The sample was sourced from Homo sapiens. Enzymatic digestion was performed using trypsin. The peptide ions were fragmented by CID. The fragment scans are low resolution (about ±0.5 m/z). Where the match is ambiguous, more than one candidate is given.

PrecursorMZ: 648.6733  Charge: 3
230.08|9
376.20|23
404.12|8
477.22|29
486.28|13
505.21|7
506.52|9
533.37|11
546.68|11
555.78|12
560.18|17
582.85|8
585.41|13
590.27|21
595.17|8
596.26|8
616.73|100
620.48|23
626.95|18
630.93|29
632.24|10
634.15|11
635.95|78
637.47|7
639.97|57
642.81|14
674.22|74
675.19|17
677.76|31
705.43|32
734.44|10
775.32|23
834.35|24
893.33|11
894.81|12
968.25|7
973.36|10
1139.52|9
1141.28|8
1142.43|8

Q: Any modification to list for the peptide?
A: Yes. To report: a TMT 6/10/11-plex tag on the N-terminus and a TMT 6/10/11-plex tag on K14.

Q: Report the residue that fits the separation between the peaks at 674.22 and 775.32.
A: The residue mass of threonine (T) is 101.05, which matches the gap of 101.10.

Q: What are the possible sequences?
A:
1) (+229.16)-ASNGDTPTHEDLTK(+229.16), 0.99

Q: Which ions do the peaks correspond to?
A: y1 376.20; y2 477.22; y6^2+ 486.28; b9-H2O^2+ 546.68; b9^2+ 555.78; y8^2+ 585.41; y3 590.27; b10^2+ 620.48; y9-H2O^2+ 626.95; y9^2+ 635.95; parent-H2O^3+ 642.81; b5 674.22; b5 13C 675.19; b11^2+ 677.76; y4 705.43; b12^2+ 734.44; b6 775.32; y5 834.35; b8 973.36

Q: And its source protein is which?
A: Protein 4.1 (EPB41, P11171), residues 55 to 68.

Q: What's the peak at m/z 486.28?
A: At m/z 486.28 the ion is y6^2+, which denotes the last 6 residues (HEDLTK), charge 2+.